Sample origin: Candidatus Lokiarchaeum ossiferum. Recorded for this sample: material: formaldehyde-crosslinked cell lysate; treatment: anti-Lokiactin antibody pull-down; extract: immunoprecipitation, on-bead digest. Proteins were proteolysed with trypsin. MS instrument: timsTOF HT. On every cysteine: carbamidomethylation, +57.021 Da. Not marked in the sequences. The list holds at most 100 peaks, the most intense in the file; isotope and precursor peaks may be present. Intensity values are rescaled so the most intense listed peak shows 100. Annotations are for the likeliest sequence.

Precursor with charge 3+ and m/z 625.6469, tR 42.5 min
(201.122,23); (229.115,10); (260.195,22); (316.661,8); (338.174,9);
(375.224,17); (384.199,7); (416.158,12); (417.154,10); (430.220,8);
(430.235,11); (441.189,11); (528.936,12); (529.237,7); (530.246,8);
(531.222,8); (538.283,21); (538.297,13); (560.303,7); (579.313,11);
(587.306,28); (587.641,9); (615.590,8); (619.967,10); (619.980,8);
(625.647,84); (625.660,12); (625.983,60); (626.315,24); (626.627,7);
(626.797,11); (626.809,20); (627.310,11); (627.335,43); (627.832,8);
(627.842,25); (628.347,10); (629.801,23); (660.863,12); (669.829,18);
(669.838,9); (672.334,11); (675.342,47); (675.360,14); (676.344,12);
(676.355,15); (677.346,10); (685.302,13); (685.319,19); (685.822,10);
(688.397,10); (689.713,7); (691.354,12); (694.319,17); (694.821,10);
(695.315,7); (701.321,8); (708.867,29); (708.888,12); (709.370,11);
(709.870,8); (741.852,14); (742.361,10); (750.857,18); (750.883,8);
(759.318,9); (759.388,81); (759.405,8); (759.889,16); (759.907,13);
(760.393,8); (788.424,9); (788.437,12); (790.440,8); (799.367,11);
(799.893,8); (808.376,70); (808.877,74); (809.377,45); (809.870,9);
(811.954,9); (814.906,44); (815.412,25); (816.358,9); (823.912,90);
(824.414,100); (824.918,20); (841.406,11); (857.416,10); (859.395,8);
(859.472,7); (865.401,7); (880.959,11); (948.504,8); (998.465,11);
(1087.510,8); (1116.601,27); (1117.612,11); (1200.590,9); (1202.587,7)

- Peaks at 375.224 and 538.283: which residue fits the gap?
  Observed difference: 163.059. Matching residue: tyrosine (Y). Residue mass: 163.063.

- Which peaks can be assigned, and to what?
  y14^2 13C (824.414), y14^2 (823.912), precursor^3 (625.647), y13^2 (759.388), b14^2 13C (808.877), b14^2 (808.376), precursor^3 13C (625.983), y5 (675.342), b14^2 13C2 (809.377), y14-H2O^2 (814.906), y11^2 (627.335), y12^2 (708.867), y15^3 (587.306), y10 (1116.601), y14-H2O^2 13C (815.412), y11^2 13C (627.842), precursor^3 13C2 (626.315), a2 (201.122), y2 (260.195), y4 (538.283), y14^2 13C2 (824.918), b13^2 (750.857), y3 (375.224), y13^2 13C (759.889), b13-H2O^2 (741.852), int. HYD (416.158), y5 13C (676.344), b9-H2O (998.465), y10 13C (1117.612), b4-H2O (441.189), y12^2 13C (709.370), y7^2 (430.235), b14-H2O^2 (799.367), precursor-NH3^3 (619.967), y11^2 13C2 (628.347), y5 13C2 (677.346), b2 (229.115), b11 (1200.590), y6 (788.424), b6 (759.318), b7 (816.358), y5^2 (338.174), y15^3 13C (587.641), y11^2 13C (627.832), b10 (1087.510), y13-NH3^2 (750.883), int. ETYH (531.222), y12^2 13C2 (709.870), y13^2 13C2 (760.393), y7 (859.472), int. IHYD (529.237)

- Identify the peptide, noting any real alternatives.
  DLETYHGLSAIHYDIK
Confidence in the match: confident